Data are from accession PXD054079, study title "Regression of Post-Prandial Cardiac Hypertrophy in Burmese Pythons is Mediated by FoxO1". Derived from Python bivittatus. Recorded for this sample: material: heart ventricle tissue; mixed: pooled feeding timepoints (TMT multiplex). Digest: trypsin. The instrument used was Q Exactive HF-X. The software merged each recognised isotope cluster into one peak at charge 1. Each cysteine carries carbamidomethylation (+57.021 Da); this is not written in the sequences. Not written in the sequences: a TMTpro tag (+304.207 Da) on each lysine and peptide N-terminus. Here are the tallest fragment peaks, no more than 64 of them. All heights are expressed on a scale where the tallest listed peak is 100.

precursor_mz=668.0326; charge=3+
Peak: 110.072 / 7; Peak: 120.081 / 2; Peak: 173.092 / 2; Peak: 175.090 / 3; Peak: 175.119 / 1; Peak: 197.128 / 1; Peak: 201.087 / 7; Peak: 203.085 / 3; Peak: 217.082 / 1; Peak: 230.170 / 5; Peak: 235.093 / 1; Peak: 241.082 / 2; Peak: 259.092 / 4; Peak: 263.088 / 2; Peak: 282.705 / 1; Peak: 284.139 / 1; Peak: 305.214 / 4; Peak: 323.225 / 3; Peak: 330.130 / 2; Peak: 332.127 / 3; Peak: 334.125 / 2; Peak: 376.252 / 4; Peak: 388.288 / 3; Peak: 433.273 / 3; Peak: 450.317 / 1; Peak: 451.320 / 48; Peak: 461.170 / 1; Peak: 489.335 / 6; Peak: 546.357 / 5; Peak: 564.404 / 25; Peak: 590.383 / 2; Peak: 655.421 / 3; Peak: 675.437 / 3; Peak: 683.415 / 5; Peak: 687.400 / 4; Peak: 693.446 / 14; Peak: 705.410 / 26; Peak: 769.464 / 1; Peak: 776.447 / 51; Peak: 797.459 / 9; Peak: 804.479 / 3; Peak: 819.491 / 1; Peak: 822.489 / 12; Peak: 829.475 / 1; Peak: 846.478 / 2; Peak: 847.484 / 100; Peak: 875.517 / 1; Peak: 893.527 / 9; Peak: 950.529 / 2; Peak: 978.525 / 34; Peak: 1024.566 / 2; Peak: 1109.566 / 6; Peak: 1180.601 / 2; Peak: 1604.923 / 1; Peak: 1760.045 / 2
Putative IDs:
#1 AITDAAMMAEELK | 99%
Mods: only the fixed ones
Monoisotopic mass: 2001.0772 Da
Precursor error: -0.6 ppm
Bond coverage: 12 of 12
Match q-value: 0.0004
Residues the ladder does not order: none
Marked peaks: 173.092 -> internal AE-CO; 175.090 -> internal AM-CO; 201.087 -> internal AE; 203.085 -> internal AM; 217.082 -> internal TD; 235.093 -> internal MM-CO; 241.082 -> internal EE-H2O; 259.092 -> internal EE; 263.088 -> internal MM; 282.705 -> y(2)++; 305.214 -> intact tag; 330.130 -> internal AEE; 332.127 -> internal MAE; 334.125 -> internal AMM; 376.252 -> b(1)+; 451.320 -> y(1)+; 461.170 -> internal MAEE; 489.335 -> b(2)+; 564.404 -> y(2)+; 590.383 -> b(3)+; 675.437 -> y(3)-H2O+; 687.400 -> b(4)-H2O+; 693.446 -> y(3)+; 705.410 -> b(4)+; 776.447 -> b(5)+; 804.479 -> y(4)-H2O+; 819.491 -> a(6)+; 822.489 -> y(4)+; 829.475 -> b(6)-H2O+; 847.484 -> b(6)+; 875.517 -> y(5)-H2O+; 893.527 -> y(5)+; 950.529 -> a(7)+; 978.525 -> b(7)+; 1024.566 -> y(6)+; 1109.566 -> b(8)+; 1180.601 -> b(9)+